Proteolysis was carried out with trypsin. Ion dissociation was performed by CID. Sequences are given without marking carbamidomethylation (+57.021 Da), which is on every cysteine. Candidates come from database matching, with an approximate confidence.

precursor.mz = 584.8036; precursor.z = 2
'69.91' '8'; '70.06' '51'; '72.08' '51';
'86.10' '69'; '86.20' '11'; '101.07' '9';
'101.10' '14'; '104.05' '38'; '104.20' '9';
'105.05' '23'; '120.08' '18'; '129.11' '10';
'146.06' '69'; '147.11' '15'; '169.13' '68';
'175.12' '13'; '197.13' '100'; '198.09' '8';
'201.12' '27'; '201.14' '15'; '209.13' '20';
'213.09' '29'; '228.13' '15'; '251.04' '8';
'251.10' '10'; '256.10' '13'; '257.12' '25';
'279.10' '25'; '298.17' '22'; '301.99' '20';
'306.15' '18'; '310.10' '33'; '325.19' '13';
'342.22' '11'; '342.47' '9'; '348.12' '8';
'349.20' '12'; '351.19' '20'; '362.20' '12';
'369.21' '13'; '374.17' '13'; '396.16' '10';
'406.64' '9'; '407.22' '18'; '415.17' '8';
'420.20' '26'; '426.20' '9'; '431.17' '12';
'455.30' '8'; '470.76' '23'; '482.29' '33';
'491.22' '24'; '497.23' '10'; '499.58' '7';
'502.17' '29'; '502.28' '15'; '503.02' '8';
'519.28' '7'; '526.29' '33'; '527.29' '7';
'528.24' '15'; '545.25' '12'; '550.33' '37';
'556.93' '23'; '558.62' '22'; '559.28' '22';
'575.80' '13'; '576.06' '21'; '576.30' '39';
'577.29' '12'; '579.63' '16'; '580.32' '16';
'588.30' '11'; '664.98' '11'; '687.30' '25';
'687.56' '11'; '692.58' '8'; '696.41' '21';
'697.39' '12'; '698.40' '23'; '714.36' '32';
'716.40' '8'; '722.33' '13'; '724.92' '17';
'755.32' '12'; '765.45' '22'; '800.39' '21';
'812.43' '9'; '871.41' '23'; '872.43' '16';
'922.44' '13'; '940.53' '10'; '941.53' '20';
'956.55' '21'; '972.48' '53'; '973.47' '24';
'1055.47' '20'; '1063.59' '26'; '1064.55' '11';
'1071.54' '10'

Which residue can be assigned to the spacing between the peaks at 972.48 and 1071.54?
gap=99.06; residue=valine (V); residue mass=99.07

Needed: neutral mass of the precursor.
1167.593 Da, i.e. (m/z − 1.00728) × 2.

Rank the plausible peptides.
PVTALDYSFR
Confidence: confident
Other candidates: none in contention

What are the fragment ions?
{"70.06": "immonium P", "72.08": "immonium V", "86.10": "immonium L/I", "120.08": "immonium F", "129.11": "immonium R", "169.13": "a_2", "175.12": "y_1", "197.13": "b_2", "298.17": "b_3", "369.21": "b_4", "482.29": "b_5", "575.80": "prec-18^2", "576.30": "prec-17^2", "687.30": "y_5", "800.39": "y_6", "972.48": "y_8", "1071.54": "y_9"}

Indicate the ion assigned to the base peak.
m/z: 197.13 | Ion: b_2 | Description: the first 2 residues (PV), charge 1+

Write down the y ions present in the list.
y1, y5, y6, y8 and y9.